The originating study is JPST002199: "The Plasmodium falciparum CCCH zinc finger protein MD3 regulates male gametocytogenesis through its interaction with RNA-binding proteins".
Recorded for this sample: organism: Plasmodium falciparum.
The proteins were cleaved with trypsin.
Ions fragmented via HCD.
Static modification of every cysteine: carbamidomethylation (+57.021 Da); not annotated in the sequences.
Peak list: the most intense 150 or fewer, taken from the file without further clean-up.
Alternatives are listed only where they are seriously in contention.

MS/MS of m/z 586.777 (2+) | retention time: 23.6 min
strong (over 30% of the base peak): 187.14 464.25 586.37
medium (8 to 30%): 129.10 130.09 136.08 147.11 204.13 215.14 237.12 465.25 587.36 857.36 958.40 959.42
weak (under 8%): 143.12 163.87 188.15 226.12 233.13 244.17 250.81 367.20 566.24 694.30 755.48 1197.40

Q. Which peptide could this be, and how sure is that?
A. TLTYDDPYGK
How sure: firm
Alternative assignments: n/a

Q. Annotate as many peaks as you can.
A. y1 = 147.11, y2 = 204.13, y3 = 367.20, y4 = 464.25, y6 = 694.30, y7 = 857.36, y8 = 958.40, b2 = 215.14, y1-H2O = 129.10, y1-NH3 = 130.09, a2 = 187.14, Imm-Y = 136.08, a2 M+1 = 188.15

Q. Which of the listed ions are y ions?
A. y1, y2, y3, y4, y6, y7 and y8.

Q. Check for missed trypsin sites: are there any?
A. No.

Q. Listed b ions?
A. b2.